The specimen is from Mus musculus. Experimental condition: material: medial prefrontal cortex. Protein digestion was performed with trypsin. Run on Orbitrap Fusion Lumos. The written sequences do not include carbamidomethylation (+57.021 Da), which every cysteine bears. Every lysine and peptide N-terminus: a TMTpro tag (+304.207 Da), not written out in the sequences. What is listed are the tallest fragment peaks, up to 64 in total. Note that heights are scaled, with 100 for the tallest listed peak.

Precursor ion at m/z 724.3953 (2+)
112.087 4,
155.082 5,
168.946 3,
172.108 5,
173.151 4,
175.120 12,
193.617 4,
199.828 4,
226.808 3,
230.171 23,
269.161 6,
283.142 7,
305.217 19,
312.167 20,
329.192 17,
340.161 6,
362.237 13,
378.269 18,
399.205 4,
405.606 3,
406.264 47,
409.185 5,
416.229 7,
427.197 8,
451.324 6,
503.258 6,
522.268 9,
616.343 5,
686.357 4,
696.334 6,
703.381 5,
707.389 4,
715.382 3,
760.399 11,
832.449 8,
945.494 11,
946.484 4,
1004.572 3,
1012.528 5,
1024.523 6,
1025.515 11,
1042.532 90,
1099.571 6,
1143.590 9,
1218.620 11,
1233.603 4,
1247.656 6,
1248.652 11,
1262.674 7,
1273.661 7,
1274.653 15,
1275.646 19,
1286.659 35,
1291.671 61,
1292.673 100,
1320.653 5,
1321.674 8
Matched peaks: {"175.120": "y1 +R", "329.192": "y3 +PG", "416.229": "y4 +S", "503.258": "y5 +S", "616.343": "y6 +I", "703.381": "y7 +S", "760.399": "y8 +G", "1042.532": "y11 +PGQ", "406.264": "b1 +T", "832.449": "b6", "1273.661": "b11", "312.167": "y3-NH3", "399.205": "y4-NH3", "686.357": "y7-NH3", "1024.523": "y11-H2O", "1025.515": "y11-NH3", "378.269": "a1", "715.382": "precursor-H2O^2+", "283.142": "int(PGQ)", "340.161": "int(PGQG)", "427.197": "int(PGQGS)", "112.087": "R-NH3 immonium", "305.217": "whole tag"}
Match: TPGQGSISSPGR
Estimated confidence: 0.99
Other possibilities: n/a
PTMs: only the fixed ones | Mass error: +0.6 ppm | Matched intensity: 43% | Taxon: Mus musculus | Measured neutral mass: 1446.776 Da